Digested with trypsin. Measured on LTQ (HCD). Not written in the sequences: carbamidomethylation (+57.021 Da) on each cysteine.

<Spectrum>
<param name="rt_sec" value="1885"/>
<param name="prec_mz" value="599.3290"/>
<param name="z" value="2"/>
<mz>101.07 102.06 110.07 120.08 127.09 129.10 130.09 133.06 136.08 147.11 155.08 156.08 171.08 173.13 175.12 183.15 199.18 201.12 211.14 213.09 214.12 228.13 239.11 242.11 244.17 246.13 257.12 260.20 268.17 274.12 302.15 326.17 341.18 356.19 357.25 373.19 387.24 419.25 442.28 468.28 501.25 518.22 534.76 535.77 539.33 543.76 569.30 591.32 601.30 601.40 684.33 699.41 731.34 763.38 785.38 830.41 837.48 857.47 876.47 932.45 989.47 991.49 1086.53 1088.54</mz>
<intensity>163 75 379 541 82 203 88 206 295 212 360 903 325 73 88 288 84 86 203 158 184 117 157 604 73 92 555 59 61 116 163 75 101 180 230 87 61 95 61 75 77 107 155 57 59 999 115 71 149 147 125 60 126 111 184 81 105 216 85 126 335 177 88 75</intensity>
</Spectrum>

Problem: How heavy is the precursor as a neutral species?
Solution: From (m/z − 1.00728) × 2 we get 1196.643 Da.

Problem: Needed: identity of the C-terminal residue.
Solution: Lysine [K].

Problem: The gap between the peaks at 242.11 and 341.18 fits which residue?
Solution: The match is valine (V): gap 99.07, residue mass 99.07.

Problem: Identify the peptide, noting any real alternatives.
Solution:
1. (+42.01)-AGAVSAVDQPLK (99%)

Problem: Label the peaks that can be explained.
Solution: 101.07 -> imm(Q), 129.10 -> y1-H2O, 130.09 -> y1-NH3, 147.11 -> y1, 171.08 -> b2, 214.12 -> a3, 242.11 -> b3, 260.20 -> y2, 341.18 -> b4, 357.25 -> y3, 468.28 -> y4-NH3, 699.41 -> y6, 857.47 -> y8

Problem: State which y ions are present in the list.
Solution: y1, y2, y3, y6 and y8.

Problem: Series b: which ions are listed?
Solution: b2, b3 and b4.

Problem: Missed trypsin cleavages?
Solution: No site was missed.

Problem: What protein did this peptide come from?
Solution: DNA damage-repair/toleration protein DRT102 (DRT102, Q05212), residues 2 to 13 (not unique: other genes encoding it, 4).